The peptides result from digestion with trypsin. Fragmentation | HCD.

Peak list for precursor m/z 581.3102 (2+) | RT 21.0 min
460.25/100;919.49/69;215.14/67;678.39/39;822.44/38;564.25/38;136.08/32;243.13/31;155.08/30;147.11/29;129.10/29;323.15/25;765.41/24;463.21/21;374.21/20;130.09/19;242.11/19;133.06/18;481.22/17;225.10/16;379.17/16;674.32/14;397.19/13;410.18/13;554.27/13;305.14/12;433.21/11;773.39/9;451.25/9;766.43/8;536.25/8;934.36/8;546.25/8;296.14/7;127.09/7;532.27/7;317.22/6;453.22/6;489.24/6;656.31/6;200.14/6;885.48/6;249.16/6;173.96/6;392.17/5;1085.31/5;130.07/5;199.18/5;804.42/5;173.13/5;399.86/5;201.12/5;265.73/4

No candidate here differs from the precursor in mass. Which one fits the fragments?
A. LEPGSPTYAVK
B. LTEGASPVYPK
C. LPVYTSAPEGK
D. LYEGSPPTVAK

LEPGSPTYAVK, candidate A. How many b and y ions does each candidate match? 8 for A, 2 for B, 1 for C and 3 for D.

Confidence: 90%
What each peak is: internal PG-CO (127.09) | y1-H2O (129.10) | y1-NH3 (130.09) | Imm-Y (136.08) | y1 (147.11) | internal PG (155.08) | a2 (215.14) | internal PGS (242.11) | b2 (243.13) | y3 (317.22) | y7-H2O²⁺ (374.21) | internal PTYA (433.21) | y9-H2O²⁺ (451.25) | y9²⁺ (460.25) | y6 (678.39) | y7 (765.41) | y8-H2O (804.42) | y8 (822.44) | y9 (919.49)